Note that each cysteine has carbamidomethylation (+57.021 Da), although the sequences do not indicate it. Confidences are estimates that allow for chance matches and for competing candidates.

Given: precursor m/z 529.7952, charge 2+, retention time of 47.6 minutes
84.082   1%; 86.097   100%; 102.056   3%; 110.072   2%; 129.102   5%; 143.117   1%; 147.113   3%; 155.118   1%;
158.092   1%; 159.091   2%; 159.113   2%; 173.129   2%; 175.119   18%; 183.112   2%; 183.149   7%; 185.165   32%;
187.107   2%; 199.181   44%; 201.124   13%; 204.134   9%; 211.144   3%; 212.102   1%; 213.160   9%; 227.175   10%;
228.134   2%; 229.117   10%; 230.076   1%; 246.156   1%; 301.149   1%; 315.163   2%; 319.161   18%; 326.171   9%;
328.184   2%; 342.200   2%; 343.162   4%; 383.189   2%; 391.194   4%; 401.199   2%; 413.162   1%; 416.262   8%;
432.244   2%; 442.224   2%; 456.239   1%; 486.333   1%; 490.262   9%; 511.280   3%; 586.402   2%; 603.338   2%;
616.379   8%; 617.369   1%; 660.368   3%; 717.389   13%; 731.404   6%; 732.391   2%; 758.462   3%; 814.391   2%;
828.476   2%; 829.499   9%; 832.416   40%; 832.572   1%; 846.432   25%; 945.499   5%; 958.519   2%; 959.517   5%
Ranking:
1. LLDGGIVTDR (99%)
Modifications: none; Theoretical neutral mass: 1057.5768 Da; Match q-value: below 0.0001; Taxon: Paracoccus denitrificans; Order not shown by the fragments: G5-I6, T8-D9
Labelled peaks: 86.097 = imm(L/I), 158.092 = y1-NH3, 173.129 = internal VT-CO, 175.119 = y1, 183.112 = internal VT-H2O, 185.165 = internal IV-CO, 199.181 = a2, 201.124 = internal VT, 213.160 = internal IV, 227.175 = b2, 228.134 = internal GGI, 229.117 = internal LD, 230.076 = internal DGG, 342.200 = b3, 343.162 = internal LDGG, 391.194 = y3, 490.262 = y4, 660.368 = y6, 717.389 = y7, 832.416 = y8, 945.499 = y9

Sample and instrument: The analysed material came from Paracoccus denitrificans PD1222. Recorded for this sample: strain: PD1222; material: cells; time: mid-exponential phase; extract: SDS lysate, tryptic peptides (SP3). Enzyme: trypsin. Instrument used: Q Exactive.